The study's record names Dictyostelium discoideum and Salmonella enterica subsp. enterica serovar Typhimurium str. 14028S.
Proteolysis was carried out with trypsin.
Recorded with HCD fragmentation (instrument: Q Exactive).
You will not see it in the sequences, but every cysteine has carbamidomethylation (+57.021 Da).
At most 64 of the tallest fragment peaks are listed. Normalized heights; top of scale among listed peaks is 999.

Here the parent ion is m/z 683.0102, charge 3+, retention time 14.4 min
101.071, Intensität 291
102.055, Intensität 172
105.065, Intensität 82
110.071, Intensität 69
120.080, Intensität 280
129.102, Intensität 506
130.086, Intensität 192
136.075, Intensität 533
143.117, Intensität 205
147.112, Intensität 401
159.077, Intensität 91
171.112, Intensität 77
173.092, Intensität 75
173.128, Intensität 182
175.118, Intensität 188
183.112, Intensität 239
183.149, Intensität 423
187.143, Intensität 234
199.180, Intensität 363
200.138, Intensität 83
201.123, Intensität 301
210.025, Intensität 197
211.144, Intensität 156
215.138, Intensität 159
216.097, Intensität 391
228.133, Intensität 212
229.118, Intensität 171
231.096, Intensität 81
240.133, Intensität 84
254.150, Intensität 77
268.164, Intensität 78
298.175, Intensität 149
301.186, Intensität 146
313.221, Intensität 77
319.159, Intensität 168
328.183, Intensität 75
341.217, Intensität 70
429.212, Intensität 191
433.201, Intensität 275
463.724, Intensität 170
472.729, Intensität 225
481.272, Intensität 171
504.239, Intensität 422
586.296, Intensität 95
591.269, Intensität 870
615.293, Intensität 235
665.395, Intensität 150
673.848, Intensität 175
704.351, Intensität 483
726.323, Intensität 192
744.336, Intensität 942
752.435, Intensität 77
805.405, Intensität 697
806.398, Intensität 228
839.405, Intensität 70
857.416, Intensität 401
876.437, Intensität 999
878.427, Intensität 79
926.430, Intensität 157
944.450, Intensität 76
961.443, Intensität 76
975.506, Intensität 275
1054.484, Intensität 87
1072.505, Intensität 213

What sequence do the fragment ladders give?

Neutral mass 2046.009 Da (precursor m/z 683.0102, 3+).

Take water plus a proton (19.018) as the start and read the y series from the C-terminus:
y1 147.112: +128.094 = K
y3 319.159: +172.047 = possibly D + G (order not shown)
y4 433.201: +114.042 = N
y5 504.239: +71.038 = A
y6 591.269: +87.030 = S
y7 704.351: +113.082 = L/I
y8 805.405: +101.054 = T
y9 876.437: +71.032 = A
y10 975.506: +99.069 = V
Step from the final y ion to the whole peptide (MH+): 1071.51 = a gap that this step does not resolve

Reading the b ions from the N-terminus, with a proton (1.007) as the start:
b2 211.144: +210.137 = possibly L/I + P (order not shown)
b3 298.175: +87.031 = S
b(n) 615.293: +317.118 = possibly M + W (order not shown)
b(n) 744.336: +129.043 = E
b(n) 857.416: +113.080 = L/I
b(n) 944.450: +87.034 = S
b(n) 1072.505: +128.055 = Q

Together the steps give [210.137]S[317.118]ELSQVATLSAN[172.047]K, with each open stretch written as its mass. L stands for leucine or isoleucine, which have the same mass.

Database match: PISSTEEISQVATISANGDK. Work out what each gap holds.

PI accounts for the 210.137 gap (calc. 210.137).
STE accounts for the 317.118 gap (calc. 317.122).
GD accounts for the 172.047 gap (calc. 172.048).
The peptide's calculated mass is 2046.012 Da.

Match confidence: 99%
Marked peaks: 147.112 y1, 319.159 y3, 433.201 y4, 504.239 y5, 591.269 y6, 704.351 y7, 805.405 y8, 876.437 y9, 975.506 y10, 211.144 b2, 298.175 b3, 615.293 b6, 744.336 b7, 857.416 b8, 944.450 b9, 1072.505 b10, 129.102 y1-H2O, 130.086 y1-NH3, 726.323 b7-H2O, 839.405 b8-H2O, 183.149 a2, 143.117 internal-VA-CO, 159.077 internal-SA, 171.112 internal-VA, 173.092 internal-AT, 173.128 internal-IS-CO, 183.112 internal-IS-H2O, 187.143 internal-TI-CO, 200.138 internal-QV-CO, 201.123 internal-IS, 215.138 internal-TI, 216.097 internal-SQ, 228.133 internal-QV, 231.096 internal-TE, 101.071 Q immonium, 102.055 E immonium